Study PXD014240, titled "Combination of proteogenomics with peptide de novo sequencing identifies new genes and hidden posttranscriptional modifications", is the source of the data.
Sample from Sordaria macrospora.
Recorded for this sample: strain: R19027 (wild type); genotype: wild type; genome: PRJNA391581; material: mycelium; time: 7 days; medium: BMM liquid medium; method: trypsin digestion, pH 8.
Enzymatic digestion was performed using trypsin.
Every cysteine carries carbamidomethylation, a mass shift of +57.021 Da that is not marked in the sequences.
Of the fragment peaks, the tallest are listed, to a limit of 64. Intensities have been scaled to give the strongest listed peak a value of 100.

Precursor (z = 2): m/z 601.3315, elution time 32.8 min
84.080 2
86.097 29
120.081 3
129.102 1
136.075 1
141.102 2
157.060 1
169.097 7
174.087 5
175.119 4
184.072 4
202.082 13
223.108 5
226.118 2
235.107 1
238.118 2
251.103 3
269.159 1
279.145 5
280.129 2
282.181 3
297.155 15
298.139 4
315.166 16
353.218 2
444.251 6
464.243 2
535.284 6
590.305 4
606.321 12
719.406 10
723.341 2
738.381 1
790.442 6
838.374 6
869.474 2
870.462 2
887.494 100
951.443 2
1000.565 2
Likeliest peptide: NSIPAIAASTTR
Confidence: very high, 99%
Lower-ranked matches: -
Elemental formula: C50H88N16O18
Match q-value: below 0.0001
Order not shown by the fragments: N1-S2, S9-T11
Peak assignments: 175.119: y1; 464.243: y4; 535.284: y5; 606.321: y6; 719.406: y7; 790.442: y8; 887.494: y9; 444.251: y9++; 202.082: b2; 315.166: b3; 870.462: y9-NH3; 184.072: b2-H2O; 297.155: b3-H2O; 298.139: b3-NH3; 174.087: a2; 141.102: internal-PA-CO; 169.097: internal-PA; 282.181: internal-IPA; 353.218: internal-PAIA; 86.097: immonium L/I